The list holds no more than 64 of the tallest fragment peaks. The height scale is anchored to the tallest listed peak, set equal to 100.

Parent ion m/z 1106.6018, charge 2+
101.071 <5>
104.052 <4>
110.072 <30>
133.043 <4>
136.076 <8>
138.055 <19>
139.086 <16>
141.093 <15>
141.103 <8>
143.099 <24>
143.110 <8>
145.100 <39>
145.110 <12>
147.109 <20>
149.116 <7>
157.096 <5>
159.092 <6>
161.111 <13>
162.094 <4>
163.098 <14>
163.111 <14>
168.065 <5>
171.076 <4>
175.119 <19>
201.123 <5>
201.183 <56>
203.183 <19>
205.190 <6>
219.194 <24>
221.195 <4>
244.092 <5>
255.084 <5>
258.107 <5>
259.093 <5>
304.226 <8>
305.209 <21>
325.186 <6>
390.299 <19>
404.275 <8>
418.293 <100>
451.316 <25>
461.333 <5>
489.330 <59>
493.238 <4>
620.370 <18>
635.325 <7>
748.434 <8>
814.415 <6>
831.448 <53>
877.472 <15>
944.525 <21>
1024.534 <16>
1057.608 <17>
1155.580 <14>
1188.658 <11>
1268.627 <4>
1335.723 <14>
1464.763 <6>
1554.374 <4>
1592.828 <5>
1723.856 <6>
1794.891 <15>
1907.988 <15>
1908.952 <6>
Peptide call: [iTRAQ8plex]-LAMQEFMILPVGAANFR [99%]
Chemical formula: C94[13C]7H162N25[15N]O25S2
Monoisotopic mass: 2211.1851 Da
Precursor mass error: +1.8 ppm
Share of listed intensity explained: 50%
Taxon: Homo sapiens
Measured neutral mass: 2211.189 Da
Explained peaks:
101.071: imm. Q
104.052: imm. M
157.096: internal-VG
175.119: y1
258.107: internal-QE
305.209: whole tag
325.186: internal-PVGA
390.299: a1
418.293: b1
461.333: a2
489.330: b2
620.370: b3
635.325: y6
748.434: b4
814.415: y8-NH3
831.448: y8
877.472: b5
944.525: y9
1024.534: b6
1057.608: y10
1155.580: b7
1188.658: y11
1335.723: y12
1464.763: y13
1592.828: y14
1723.856: y15
1794.891: y16

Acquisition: organism=Homo sapiens. The sample: material: uterosacral ligament connective tissue. Digestion enzyme: trypsin. Instrument of acquisition: Q Exactive.